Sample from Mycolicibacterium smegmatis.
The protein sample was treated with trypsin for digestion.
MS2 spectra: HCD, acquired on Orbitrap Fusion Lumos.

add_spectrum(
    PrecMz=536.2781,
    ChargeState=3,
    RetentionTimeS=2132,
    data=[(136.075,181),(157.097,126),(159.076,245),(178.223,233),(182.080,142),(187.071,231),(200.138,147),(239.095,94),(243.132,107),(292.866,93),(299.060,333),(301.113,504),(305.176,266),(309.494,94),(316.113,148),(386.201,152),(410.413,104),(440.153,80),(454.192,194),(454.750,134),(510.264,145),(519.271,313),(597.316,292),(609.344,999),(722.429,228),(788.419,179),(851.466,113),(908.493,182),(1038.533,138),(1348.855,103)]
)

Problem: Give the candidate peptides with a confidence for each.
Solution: DANIGVEGEIPHVTR (99%)

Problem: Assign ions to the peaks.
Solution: 157.10 = int. GV; 159.08 = a2; 187.07 = b2; 243.13 = int. EI; 301.11 = b3; 305.18 = y5²⁺; 316.11 = int. EGE; 454.19 = b5-NH3; 454.75 = y8²⁺; 510.26 = y9-H2O²⁺; 519.27 = y9²⁺; 597.32 = y11²⁺; 609.34 = y5; 722.43 = y6; 851.47 = y7; 908.49 = y8

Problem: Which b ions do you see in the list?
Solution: b2 and b3.

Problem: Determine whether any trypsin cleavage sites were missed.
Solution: Zero.

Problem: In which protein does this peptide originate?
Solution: Linear gramicidin synthetase subunit D (mps2, Q3L891), residues 2529 to 2543.